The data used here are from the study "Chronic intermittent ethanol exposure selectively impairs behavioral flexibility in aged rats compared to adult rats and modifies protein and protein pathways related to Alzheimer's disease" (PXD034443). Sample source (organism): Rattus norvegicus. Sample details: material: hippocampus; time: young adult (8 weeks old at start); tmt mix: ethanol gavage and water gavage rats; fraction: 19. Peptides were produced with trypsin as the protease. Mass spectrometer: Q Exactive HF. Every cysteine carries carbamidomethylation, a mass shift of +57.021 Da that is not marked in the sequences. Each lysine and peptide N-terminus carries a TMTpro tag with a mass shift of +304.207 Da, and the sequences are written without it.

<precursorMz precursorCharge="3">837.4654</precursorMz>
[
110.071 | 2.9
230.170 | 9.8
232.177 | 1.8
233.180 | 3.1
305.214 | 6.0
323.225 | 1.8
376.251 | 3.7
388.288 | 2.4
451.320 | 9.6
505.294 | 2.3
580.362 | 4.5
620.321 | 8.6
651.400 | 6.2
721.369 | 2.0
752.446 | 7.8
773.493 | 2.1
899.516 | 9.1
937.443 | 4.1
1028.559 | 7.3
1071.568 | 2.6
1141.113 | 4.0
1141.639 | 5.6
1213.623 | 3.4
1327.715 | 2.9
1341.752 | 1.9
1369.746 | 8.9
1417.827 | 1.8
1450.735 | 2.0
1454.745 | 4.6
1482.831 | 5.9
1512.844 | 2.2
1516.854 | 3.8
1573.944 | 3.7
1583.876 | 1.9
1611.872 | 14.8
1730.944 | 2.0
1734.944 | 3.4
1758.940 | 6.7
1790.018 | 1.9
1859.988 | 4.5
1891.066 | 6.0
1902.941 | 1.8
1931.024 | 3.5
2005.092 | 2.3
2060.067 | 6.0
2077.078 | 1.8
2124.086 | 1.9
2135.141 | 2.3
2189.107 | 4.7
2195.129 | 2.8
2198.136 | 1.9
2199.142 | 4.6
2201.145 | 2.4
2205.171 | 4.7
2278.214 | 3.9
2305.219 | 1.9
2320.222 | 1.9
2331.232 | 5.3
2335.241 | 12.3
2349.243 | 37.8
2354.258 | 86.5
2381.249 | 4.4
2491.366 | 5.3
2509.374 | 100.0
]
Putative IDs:
- AEDTSEKLEFTAEK: secure
Modified residues: only the fixed ones; Chemical formula: C92[13C]21H183N19[15N]6O37; Calculated monoisotopic mass: 2509.3733 Da; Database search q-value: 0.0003; Protein: Nuclear pore complex protein Nup50 (Nup50, O08587); Measured neutral mass: 2509.374 Da
Identified fragments:
- whole tag, 305.214
- b1, 376.251
- y1, 451.320
- b2, 505.294
- y2, 580.362
- b3, 620.321
- y3, 651.400
- b4, 721.369
- y4, 752.446
- y5, 899.516
- b6, 937.443
- y6, 1028.559
- y7, 1141.639
- a7, 1341.752
- b7, 1369.746
- b8, 1482.831
- y8, 1573.944
- a9, 1583.876
- b9, 1611.872
- a10, 1730.944
- b10, 1758.940
- y10, 1790.018
- b11, 1859.988
- y11, 1891.066
- b12, 1931.024
- b13, 2060.067
- y13, 2135.141